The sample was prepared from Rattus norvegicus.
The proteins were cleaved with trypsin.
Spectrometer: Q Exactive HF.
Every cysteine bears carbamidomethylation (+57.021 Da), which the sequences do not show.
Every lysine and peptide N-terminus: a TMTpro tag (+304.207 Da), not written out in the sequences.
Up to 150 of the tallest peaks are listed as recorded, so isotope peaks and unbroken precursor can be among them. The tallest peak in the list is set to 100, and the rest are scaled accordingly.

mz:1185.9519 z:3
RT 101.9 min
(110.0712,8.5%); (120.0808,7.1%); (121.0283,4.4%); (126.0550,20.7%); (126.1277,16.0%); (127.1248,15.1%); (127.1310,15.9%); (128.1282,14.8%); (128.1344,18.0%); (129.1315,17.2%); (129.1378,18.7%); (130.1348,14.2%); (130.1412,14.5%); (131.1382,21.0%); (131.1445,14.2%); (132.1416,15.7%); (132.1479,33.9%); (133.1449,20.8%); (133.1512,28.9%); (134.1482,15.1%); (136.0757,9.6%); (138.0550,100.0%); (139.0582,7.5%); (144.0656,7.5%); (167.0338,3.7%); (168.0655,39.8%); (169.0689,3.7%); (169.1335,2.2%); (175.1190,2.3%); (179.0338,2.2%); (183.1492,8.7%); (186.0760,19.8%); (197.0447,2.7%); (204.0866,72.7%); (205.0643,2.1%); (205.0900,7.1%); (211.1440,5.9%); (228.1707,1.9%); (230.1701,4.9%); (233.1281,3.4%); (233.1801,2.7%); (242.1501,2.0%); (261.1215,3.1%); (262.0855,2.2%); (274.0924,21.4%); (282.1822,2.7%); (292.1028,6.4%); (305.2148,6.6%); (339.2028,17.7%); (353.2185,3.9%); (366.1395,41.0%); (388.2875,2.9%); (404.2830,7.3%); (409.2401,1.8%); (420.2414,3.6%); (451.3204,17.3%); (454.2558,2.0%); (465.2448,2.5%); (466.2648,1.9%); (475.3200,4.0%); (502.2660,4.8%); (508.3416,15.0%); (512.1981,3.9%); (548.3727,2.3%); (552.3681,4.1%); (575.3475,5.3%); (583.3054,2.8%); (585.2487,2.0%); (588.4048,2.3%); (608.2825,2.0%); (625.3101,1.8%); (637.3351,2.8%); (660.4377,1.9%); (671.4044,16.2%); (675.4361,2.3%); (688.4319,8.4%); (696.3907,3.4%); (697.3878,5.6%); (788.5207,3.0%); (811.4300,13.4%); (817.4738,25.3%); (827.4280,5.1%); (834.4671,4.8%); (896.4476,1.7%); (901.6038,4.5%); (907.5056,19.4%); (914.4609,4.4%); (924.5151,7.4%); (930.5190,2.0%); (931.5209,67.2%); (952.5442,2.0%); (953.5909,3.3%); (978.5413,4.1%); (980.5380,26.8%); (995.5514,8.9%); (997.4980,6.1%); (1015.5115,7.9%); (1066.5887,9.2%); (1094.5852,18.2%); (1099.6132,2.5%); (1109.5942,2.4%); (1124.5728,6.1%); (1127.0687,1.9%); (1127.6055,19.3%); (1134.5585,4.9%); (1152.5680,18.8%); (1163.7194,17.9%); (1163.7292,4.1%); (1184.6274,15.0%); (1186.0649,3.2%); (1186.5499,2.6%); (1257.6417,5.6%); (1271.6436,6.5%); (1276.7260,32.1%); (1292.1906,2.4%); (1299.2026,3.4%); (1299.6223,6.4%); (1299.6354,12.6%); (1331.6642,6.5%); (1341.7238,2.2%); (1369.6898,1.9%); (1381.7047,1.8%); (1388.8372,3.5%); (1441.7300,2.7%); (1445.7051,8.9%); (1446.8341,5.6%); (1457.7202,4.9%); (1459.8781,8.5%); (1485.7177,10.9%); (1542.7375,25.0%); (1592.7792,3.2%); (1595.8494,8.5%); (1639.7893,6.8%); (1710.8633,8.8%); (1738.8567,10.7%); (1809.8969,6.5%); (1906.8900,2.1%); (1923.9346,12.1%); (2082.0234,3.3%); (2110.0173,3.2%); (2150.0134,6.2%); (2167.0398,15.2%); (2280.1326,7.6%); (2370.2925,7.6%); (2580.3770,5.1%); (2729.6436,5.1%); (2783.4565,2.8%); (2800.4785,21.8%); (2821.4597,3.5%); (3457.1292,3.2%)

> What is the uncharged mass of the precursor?
By the relation M = (m/z − 1.00728) × 3, M is 3554.834 Da.

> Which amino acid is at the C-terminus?
Lysine (K).

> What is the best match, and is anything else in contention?
DYLMSTHFWGPVANWGLPIAAINDMK - 99%

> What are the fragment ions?
110.0712 (immonium H); 120.0808 (immonium F); 126.1277 (reporter); 127.1248 (reporter); 127.1310 (reporter); 128.1282 (reporter); 128.1344 (reporter); 129.1315 (reporter); 129.1378 (reporter); 130.1348 (reporter); 130.1412 (reporter); 131.1382 (reporter); 131.1445 (reporter); 132.1416 (reporter); 132.1479 (reporter); 133.1449 (reporter); 133.1512 (reporter); 134.1482 (reporter); 136.0757 (immonium Y); 282.1822 (int. PIA); 305.2148 (tag ion); 353.2185 (int. PIAA); 420.2414 (b1); 451.3204 (y1); 583.3054 (b2); 625.3101 (int. PVANWG); 696.3907 (b3); 697.3878 (y3); 811.4300 (y4); 827.4280 (b4); 896.4476 (b5-H2O); 914.4609 (b5); 924.5151 (y5); 995.5514 (y6); 997.4980 (b6-H2O); 1015.5115 (b6); 1066.5887 (y7); 1124.5728 (a7); 1134.5585 (b7-H2O); 1152.5680 (b7); 1271.6436 (a8); 1276.7260 (y9); 1299.6354 (b8); 1446.8341 (y11); 1457.7202 (a9); 1485.7177 (b9); 1542.7375 (b10); 1639.7893 (b11); 1710.8633 (a12); 1738.8567 (b12); 1809.8969 (b13); 1923.9346 (b14); 2082.0234 (a15); 2110.0173 (b15); 2150.0134 (b16-NH3); 2167.0398 (b16); 2280.1326 (b17)

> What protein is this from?
Mitochondrial pyruvate carrier 1 (Mpc1, P63031), residues 20 to 45.